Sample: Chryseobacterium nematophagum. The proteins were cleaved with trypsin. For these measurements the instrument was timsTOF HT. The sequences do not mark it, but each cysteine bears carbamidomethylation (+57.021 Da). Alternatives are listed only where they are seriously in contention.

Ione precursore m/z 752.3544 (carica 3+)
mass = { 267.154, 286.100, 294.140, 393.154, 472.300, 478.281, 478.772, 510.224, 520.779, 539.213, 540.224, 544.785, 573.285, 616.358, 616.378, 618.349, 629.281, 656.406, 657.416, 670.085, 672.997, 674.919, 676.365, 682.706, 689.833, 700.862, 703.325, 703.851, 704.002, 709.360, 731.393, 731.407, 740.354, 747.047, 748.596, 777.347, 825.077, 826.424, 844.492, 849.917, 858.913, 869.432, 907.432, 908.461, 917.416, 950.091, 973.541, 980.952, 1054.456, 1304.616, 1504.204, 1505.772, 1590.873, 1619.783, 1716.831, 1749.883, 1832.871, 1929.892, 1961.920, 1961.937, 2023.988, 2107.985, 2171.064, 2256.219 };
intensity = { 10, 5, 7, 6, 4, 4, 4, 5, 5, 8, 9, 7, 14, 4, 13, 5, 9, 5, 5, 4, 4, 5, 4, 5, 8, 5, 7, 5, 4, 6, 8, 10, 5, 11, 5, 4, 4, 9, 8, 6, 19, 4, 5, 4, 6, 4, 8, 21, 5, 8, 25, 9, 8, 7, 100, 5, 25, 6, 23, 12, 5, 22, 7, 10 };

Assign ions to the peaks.
616.378 → y5
731.407 → y6 +N[Deamidated]
844.492 → y7 +I
973.541 → y8 +E
544.785 → y9++ +D
1304.616 → y11 +SE
709.360 → y12++ +I
1619.783 → y14 +DS
1716.831 → y15 +P
858.913 → y15++
980.952 → y17++ +ED
2107.985 → y18 +F
703.325 → y18+++
539.213 → b4
700.862 → y12-NH3++
849.917 → y15-H2O++
907.432 → y16-H2O++
267.154 → a2
629.281 → int(PDSISE)

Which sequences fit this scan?
#1 FFEDPDSISEDEIN[Deamidated]EALRK, 0.99